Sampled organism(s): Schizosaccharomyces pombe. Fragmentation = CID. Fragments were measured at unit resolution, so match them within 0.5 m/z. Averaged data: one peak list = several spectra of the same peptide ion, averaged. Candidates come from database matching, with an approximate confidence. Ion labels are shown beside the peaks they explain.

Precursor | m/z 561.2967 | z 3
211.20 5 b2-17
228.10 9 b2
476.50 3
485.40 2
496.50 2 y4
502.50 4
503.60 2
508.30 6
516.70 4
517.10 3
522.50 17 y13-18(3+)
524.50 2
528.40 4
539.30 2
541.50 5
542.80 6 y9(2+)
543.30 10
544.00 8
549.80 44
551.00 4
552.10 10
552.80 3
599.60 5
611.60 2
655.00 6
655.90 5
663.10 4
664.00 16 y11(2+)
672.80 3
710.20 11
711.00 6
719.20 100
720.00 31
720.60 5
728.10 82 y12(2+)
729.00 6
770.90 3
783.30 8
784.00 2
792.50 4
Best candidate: VQQELDETKDVLHK, 0.90
Modifications: none
Monoisotopic mass: 1680.8683 Da
Explained intensity: 30%
Backbone bonds with an ion: 4 of 13
Organism: Schizosaccharomyces pombe
Order not fixed by the main ion series: V1-Q2, E4-L5, D6-D10, V11-K14